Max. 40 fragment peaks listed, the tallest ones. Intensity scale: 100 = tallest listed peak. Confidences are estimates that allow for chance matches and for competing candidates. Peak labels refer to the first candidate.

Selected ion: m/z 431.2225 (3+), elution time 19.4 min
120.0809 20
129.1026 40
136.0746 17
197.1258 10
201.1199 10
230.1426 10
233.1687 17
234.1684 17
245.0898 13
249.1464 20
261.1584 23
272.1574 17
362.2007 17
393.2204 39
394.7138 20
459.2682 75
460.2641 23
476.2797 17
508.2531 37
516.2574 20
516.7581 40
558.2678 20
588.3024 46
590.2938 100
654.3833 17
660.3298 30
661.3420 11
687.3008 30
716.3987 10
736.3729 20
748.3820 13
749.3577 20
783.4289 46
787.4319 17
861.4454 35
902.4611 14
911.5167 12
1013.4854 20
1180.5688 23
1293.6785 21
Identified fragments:
362.2007 → y4
588.3024 → y6 +EP
716.3987 → y7 +K
787.4319 → y8 +A
902.4611 → y9 +D
261.1584 → b2 +IF
516.2574 → b9^2
129.1026 → y1-H2O
558.2678 → b5-H2O
1013.4854 → b9-H2O
233.1687 → a2
120.0809 → immonium F
Leading candidate: IFEDAKEPTGGK (confident)
Modified residues: none
Precursor mass error: +0.1 ppm
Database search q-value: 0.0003
Precursor neutral mass: 1290.646 Da
Order not shown by the fragments: I1-F2, E7-P8, G10-K12

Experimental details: Protease used: trypsin.